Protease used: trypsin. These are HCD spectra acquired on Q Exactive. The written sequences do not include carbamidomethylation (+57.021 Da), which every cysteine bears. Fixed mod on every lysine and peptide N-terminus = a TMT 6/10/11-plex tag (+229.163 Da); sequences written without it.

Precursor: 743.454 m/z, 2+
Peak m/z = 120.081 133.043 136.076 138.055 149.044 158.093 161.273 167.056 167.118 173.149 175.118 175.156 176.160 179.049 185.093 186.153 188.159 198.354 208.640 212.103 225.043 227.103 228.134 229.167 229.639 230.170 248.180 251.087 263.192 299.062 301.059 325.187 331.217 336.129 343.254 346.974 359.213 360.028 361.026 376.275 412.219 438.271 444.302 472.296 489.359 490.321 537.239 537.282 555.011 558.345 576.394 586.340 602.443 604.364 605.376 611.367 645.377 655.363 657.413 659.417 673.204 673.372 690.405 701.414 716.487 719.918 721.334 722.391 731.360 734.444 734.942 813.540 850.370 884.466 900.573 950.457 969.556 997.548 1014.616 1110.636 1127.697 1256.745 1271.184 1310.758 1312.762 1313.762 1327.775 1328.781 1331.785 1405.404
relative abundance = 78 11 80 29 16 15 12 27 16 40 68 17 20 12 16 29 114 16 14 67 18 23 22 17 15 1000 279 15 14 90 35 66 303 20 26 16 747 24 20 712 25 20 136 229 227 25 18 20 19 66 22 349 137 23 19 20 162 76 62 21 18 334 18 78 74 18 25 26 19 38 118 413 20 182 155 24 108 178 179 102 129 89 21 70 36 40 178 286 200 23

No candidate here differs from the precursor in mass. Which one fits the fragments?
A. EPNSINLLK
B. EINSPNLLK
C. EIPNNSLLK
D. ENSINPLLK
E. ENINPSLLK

B.

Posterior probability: 0.99
Matched peaks:
y1	376.275
y2	489.359
y3	602.443
y4	716.487
y5	813.540
y6	900.573
y7	1014.616
y8	1127.697
b1	359.213
b2	472.296
b3	586.340
b4	673.372
b6	884.466
b7	997.548
b8	1110.636
b4-18	655.363
a1	331.217
a2	444.302
a3	558.345
a4	645.377
a7	969.556
p-18^2+	734.444
p-17^2+	734.942
int SP	185.093
int PN	212.103
int IN	228.134
int PNL	325.187
int INSP	412.219
int PNLL	438.271
cleaved tag	230.170